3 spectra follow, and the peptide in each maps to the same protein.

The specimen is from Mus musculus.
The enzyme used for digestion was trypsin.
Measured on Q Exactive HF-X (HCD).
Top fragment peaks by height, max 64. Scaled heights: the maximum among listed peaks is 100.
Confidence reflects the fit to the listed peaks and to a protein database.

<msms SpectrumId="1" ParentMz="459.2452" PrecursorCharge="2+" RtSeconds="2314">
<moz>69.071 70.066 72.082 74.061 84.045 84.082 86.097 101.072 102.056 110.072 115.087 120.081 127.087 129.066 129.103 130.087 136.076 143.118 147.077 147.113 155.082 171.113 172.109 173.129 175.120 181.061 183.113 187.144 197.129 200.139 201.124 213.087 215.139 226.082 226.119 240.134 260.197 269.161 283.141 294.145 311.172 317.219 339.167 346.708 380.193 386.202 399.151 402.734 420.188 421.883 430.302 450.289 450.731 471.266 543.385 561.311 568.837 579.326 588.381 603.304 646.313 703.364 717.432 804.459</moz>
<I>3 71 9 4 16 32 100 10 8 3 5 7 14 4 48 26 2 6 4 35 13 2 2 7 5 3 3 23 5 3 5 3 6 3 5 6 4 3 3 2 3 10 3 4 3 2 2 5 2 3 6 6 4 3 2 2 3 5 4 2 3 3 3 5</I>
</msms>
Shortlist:
1) (-17.03)-QNLERFK (confidence 0.95)
Explained peaks: 84.045 (a(1)), 84.082 (imm(K-17)), 86.097 (imm(L/I)), 101.072 (imm(Q)), 102.056 (imm(E)), 120.081 (imm(F)), 129.103 (y(1)-18), 130.087 (y(1)-17), 147.113 (y(1)), 226.082 (b(2)), 311.172 (a(3)), 339.167 (b(3)), 346.708 (y(5)^2+), 450.731 (prec-17^2+), 561.311 (y(4)-18), 579.326 (y(4))

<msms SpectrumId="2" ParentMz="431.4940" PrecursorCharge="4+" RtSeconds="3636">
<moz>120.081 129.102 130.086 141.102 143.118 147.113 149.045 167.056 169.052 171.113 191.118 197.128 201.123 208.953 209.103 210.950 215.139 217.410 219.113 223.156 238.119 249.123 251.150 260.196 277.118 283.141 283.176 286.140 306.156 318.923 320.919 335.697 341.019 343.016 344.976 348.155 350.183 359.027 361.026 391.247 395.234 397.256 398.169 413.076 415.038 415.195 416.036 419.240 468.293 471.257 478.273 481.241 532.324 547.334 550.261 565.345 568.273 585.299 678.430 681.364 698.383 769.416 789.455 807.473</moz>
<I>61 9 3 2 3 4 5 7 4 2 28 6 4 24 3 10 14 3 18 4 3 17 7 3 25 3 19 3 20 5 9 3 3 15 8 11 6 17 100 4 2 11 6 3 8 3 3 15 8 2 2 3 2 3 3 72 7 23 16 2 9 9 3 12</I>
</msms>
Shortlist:
1) NGKDLGLAFEIPAHIK (confidence 0.99)
Explained peaks: 120.081 (imm(F)), 129.102 (y(1)-18), 130.086 (y(1)-17), 147.113 (y(1)), 260.196 (y(2)), 283.141 (b(3)-17), 283.176 (y(5)^2+), 286.140 (int. DLG), 306.156 (int. PAH), 348.155 (int. AFE), 395.234 (y(7)-18^2+), 397.256 (y(3)), 398.169 (b(4)-17), 415.195 (b(4)), 419.240 (int. IPAH), 468.293 (y(4)), 565.345 (y(5)), 568.273 (b(6)-17), 585.299 (b(6)), 678.430 (y(6)), 698.383 (b(7)), 769.416 (b(8)), 789.455 (y(7)-18), 807.473 (y(7))

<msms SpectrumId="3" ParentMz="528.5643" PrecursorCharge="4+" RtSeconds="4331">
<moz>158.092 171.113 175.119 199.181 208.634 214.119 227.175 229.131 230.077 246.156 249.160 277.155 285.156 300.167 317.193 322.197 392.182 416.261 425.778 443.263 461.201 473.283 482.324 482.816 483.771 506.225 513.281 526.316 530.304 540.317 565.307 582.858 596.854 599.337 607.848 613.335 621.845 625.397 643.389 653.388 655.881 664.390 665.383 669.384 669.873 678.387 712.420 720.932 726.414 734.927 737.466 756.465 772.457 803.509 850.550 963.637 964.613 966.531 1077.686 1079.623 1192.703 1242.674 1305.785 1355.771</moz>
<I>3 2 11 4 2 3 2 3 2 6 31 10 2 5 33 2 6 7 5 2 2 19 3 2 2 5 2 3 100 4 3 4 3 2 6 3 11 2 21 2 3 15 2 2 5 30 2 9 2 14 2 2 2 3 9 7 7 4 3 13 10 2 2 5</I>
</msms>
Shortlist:
1) YIDNPKLRELLIIGGVAAR (confidence 0.99)
Explained peaks: 158.092 (y(1)-17), 171.113 (int. IG), 175.119 (y(1)), 199.181 (int. LL-28), 208.634 (y(4)^2+), 214.119 (int. GGV), 227.175 (int. LL), 229.131 (y(2)-17), 230.077 (int. DN), 246.156 (y(2)), 249.160 (a(2)), 277.155 (b(2)), 285.156 (int. GGVA), 300.167 (y(3)-17), 317.193 (y(3)), 322.197 (y(7)^2+), 392.182 (b(3)), 416.261 (y(4)), 473.283 (y(5)), 506.225 (b(4)), 513.281 (y(6)-17), 530.304 (y(6)), 565.307 (b(9)^2+), 613.335 (b(10)-17^2+), 621.845 (b(10)^2+), 643.389 (y(7)), 669.384 (b(11)-18^2+), 669.873 (b(11)-17^2+), 678.387 (b(11)^2+), 726.414 (b(12)-17^2+), 734.927 (b(12)^2+), 737.466 (int. PKLREL), 756.465 (y(8)), 803.509 (y(15)^2+), 1242.674 (b(10)), 1355.771 (b(11))

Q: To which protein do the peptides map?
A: ATP-dependent RNA helicase DDX1 (Ddx1, Q91VR5).

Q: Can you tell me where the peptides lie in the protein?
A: NGKDLGLAFEIPAHIK (208-223), YIDNPKLRELLIIGGVAAR (312-330), QNLERFK (556-562).

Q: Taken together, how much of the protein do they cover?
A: Covered residues: 42/740 (6%).